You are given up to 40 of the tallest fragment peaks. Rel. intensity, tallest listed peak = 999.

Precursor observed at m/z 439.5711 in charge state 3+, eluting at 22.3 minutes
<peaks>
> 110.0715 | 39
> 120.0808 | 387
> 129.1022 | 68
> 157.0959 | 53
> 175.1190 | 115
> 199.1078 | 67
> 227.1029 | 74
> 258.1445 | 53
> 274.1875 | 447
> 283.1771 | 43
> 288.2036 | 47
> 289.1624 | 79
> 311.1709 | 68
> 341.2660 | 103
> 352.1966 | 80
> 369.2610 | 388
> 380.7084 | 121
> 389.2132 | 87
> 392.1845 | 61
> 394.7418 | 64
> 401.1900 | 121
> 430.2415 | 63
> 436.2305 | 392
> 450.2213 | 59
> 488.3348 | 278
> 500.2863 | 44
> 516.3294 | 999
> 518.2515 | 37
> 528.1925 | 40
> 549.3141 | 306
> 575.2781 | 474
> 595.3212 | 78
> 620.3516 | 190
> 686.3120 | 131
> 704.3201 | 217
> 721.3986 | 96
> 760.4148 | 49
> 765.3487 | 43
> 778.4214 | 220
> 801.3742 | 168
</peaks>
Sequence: RIVFPEGEDVR - 99%
PTMs: none | Precursor error: +2.3 ppm | Bonds covered: 8 of 10 | Measured neutral mass: 1315.691 Da
What each peak is:
<peaks>
> 110.0715 | 39 <unknown>
> 120.0808 | 387 <Imm-F>
> 129.1022 | 68 <unknown>
> 157.0959 | 53 <unknown>
> 175.1190 | 115 <y1>
> 199.1078 | 67 <internal PE-CO>
> 227.1029 | 74 <internal PE>
> 258.1445 | 53 <unknown>
> 274.1875 | 447 <y2>
> 283.1771 | 43 <unknown>
> 288.2036 | 47 <unknown>
> 289.1624 | 79 <unknown>
> 311.1709 | 68 <unknown>
> 341.2660 | 103 <a3>
> 352.1966 | 80 <unknown>
> 369.2610 | 388 <b3>
> 380.7084 | 121 <unknown>
> 389.2132 | 87 <y3>
> 392.1845 | 61 <y7-H2O^2>
> 394.7418 | 64 <unknown>
> 401.1900 | 121 <y7^2>
> 430.2415 | 63 <unknown>
> 436.2305 | 392 <unknown>
> 450.2213 | 59 <unknown>
> 488.3348 | 278 <a4>
> 500.2863 | 44 <unknown>
> 516.3294 | 999 <b4>
> 518.2515 | 37 <y4>
> 528.1925 | 40 <internal PEGED>
> 549.3141 | 306 <unknown>
> 575.2781 | 474 <y5>
> 595.3212 | 78 <unknown>
> 620.3516 | 190 <unknown>
> 686.3120 | 131 <y6-H2O>
> 704.3201 | 217 <y6>
> 721.3986 | 96 <unknown>
> 760.4148 | 49 <unknown>
> 765.3487 | 43 <unknown>
> 778.4214 | 220 <unknown>
> 801.3742 | 168 <y7>
</peaks>

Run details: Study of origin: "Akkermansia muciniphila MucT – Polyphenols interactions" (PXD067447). The sample comes from Akkermansia muciniphila ATCC BAA-835. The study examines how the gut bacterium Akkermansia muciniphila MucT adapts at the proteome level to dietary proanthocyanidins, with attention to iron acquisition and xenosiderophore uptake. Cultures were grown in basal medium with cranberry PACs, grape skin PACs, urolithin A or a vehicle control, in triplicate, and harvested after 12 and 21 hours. Conditions of this sample: strain: MucT (ATCC BAA-835); material: cells; medium: basal medium; treatment: vehicle control; time: 21 h. Digestion of the proteins employed trypsin. Run on Orbitrap Exploris 480, fragmented with HCD.